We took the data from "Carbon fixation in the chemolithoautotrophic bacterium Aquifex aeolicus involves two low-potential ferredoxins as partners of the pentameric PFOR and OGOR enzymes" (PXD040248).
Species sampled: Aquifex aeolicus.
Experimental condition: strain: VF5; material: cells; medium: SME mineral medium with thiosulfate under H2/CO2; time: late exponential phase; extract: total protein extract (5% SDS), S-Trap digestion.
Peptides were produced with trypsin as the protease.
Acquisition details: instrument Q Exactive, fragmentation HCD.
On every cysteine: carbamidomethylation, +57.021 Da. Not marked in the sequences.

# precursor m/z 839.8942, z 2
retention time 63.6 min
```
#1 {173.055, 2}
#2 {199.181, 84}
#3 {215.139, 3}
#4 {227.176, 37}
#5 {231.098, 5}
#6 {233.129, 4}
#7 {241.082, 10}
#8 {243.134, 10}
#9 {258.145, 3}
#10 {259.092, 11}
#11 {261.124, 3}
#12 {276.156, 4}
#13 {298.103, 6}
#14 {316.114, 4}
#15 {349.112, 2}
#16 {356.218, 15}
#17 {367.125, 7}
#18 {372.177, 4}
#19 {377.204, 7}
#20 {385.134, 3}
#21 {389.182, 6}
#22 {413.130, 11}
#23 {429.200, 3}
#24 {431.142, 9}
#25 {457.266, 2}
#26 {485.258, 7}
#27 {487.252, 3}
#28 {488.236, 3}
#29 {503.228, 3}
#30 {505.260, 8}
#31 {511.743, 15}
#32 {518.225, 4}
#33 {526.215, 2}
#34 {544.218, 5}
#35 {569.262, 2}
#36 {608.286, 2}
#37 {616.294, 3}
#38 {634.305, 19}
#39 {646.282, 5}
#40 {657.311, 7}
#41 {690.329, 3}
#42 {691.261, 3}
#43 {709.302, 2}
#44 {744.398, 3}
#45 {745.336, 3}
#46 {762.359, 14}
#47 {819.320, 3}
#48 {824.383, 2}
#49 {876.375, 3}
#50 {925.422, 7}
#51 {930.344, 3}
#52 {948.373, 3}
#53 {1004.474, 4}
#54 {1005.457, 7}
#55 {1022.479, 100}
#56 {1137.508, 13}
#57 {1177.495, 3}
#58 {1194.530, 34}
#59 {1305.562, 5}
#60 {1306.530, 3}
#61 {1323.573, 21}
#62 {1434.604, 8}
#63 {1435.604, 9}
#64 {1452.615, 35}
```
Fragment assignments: 276.16: y(2) | 377.20: y(3) | 505.26: y(4) | 634.31: y(5) | 762.36: y(6) | 925.42: y(7) | 1022.48: y(8) | 511.74: y(8)++ | 1137.51: y(9) | 569.26: y(9)++ | 1194.53: y(10) | 1323.57: y(11) | 1452.62: y(12) | 227.18: b(2) | 356.22: b(3) | 485.26: b(4) | 657.31: b(6) | 258.15: y(2)-H2O | 487.25: y(4)-H2O | 488.24: y(4)-NH3 | 616.29: y(5)-H2O | 745.34: y(6)-NH3 | 1004.47: y(8)-H2O | 1005.46: y(8)-NH3 | 503.23: y(8)-NH3++ | 1177.50: y(10)-NH3 | 1305.56: y(11)-H2O | 1434.60: y(12)-H2O | 199.18: a(2) | 457.27: a(4) | 173.06: int GD | 215.14: int IE-CO | 231.10: int TE | 233.13: int PY-CO | 241.08: int EE-H2O | 243.13: int IE | 259.09: int EE | 261.12: int PY | 298.10: int EEG-H2O | 316.11: int EEG | 372.18: int IEE | 389.18: int PYQ | 429.20: int IEEG | 431.14: int EEGD | 518.23: int PYQE | 646.28: int PYQEQ | 1435.60: y(12)-H2O isotope
Peptide matches:
1. LIEEGDPYQEQTEK (0.99)
Elemental formula: C72H111N17O29; Precursor mass error: +0.3 ppm; Explained intensity: 90%; Bonds covered: 11 of 13; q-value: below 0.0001; Protein's organism: Aquifex aeolicus; Stretches of unproven order: E13-K14